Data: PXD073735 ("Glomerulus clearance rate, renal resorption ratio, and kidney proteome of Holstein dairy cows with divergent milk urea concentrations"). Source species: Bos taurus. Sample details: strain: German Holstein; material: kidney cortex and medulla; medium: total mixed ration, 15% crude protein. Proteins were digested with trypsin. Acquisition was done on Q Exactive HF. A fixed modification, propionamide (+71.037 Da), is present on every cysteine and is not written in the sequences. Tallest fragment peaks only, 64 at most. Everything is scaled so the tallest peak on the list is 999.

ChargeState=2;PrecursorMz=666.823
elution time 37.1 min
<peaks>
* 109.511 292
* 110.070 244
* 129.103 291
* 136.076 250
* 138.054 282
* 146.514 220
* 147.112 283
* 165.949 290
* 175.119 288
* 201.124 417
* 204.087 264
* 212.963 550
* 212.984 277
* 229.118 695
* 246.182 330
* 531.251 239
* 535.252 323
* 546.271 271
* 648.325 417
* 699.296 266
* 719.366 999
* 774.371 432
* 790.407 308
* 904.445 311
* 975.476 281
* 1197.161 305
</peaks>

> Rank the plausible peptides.
LDEANAALDSASR [99%]

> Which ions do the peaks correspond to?
175.12 = y1, 201.12 = a2, 229.12 = b2, 535.25 = y5, 648.33 = y6, 719.37 = y7, 790.41 = y8, 904.45 = y9, 975.48 = y10

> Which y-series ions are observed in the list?
y1, y5, y6, y7, y8, y9 and y10.